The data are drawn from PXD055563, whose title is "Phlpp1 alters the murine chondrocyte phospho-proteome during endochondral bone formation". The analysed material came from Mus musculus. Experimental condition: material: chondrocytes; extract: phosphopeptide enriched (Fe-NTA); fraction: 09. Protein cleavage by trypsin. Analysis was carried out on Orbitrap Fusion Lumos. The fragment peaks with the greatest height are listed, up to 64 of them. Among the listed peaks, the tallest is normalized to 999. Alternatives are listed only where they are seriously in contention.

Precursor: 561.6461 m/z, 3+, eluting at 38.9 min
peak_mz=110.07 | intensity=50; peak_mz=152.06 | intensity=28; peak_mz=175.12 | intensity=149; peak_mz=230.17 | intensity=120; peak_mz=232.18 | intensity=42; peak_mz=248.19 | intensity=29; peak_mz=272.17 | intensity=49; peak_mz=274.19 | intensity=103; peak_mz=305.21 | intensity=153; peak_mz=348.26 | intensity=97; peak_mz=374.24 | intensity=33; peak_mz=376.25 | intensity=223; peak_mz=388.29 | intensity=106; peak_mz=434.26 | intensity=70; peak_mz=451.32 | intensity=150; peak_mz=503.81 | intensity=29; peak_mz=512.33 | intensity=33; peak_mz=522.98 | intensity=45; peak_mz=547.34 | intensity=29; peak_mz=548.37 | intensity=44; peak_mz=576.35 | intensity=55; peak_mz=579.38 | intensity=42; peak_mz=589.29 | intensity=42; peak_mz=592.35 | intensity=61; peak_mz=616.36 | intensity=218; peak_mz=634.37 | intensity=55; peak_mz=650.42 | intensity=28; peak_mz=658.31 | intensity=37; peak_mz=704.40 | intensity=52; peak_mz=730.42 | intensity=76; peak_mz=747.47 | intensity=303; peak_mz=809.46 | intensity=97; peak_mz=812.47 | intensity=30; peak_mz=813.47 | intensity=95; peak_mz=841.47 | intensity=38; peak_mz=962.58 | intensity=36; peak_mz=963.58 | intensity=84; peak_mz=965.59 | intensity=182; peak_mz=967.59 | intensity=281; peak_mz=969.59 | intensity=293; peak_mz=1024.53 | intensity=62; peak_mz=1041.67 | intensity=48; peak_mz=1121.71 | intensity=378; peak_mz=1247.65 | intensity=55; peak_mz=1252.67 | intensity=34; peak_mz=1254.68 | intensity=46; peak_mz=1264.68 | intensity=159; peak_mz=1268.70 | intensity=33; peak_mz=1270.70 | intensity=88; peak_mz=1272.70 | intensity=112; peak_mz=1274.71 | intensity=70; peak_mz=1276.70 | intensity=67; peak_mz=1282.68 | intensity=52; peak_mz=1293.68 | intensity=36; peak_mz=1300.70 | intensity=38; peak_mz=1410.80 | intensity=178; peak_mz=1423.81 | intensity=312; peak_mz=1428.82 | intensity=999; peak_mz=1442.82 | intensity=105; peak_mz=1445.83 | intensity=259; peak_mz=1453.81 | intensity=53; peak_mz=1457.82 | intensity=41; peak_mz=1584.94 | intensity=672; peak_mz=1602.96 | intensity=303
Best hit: (tmtpro)-ELS(ph)PQHK(tmtpro)R - 0.90
Elemental formula: C58[13C]14H122N17[15N]4O22P
Theoretical neutral mass: 1681.9162 Da
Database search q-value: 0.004
Peak assignments:
| m/z | ion |
|---|---|
| 110.07 | imm. H |
| 175.12 | y1 |
| 305.21 | tag ion |
| 434.26 | b1 |
| 547.34 | b2 |
| 576.35 | y7-H3PO4^2 |
| 616.36 | b3-H3PO4 |
| 841.47 | b5-H3PO4 |
| 969.59 | y5 |